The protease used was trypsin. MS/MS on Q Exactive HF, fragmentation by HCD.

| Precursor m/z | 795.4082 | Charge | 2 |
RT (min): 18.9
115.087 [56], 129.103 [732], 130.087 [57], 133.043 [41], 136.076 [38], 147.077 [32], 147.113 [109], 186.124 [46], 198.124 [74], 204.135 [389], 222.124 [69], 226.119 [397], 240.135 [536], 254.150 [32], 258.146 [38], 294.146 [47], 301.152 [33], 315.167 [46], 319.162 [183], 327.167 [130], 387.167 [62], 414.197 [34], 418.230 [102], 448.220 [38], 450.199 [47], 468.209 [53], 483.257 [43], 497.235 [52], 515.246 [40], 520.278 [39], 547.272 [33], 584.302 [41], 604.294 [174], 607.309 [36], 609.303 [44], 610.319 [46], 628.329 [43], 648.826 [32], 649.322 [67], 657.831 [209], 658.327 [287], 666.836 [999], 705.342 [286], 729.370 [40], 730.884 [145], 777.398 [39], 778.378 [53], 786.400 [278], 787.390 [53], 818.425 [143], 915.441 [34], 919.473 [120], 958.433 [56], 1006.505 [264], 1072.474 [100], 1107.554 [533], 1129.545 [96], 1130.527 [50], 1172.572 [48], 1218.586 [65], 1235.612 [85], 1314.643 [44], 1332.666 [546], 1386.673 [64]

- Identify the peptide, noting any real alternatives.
  EKPQTSTITGEVN(deam)GK
Conf.: 0.99

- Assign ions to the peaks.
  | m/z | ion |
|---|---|
| 147.113 | y1 +K |
| 204.135 | y2 +G |
| 319.162 | y3 +N(deam) |
| 418.230 | y4 +V |
| 547.272 | y5 +E |
| 604.294 | y6 +G |
| 705.342 | y7 +T |
| 818.425 | y8 +I |
| 919.473 | y9 +T |
| 1006.505 | y10 +S |
| 1107.554 | y11 +T |
| 1235.612 | y12 +Q |
| 1332.666 | y13 +P |
| 666.836 | y13++ |
| 730.884 | y14++ +K |
| 258.146 | b2 +EK |
| 483.257 | b4 +PQ |
| 584.302 | b5 +T |
| 1172.572 | b11 |
| 1386.673 | b13 +VN(deam) |
| 129.103 | y1-H2O |
| 130.087 | y1-NH3 |
| 186.124 | y2-H2O |
| 301.152 | y3-H2O |
| 1218.586 | y12-NH3 |
| 609.303 | y12-H2O++ |
| 1314.643 | y13-H2O |
| 657.831 | y13-H2O++ |
| 658.327 | y13-NH3++ |
| 240.135 | b2-H2O |
| 786.400 | parent-H2O++ |
| 198.124 | int. PQ-CO |
| 226.119 | int. PQ |
| 327.167 | int. PQT |
| 414.197 | int. PQTS |
| 515.246 | int. PQTST |
| 628.329 | int. PQTSTI |

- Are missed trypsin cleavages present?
  No missed cleavages.

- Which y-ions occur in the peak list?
  y1, y2, y3, y4, y5, y6, y7, y8, y9, y10, y11, y12, y13 and y14.

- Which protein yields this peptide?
  Ribosome-binding protein 1-like (LOC116301044, A0A6P8IH09, Actinia tenebrosa), residues 210 to 224.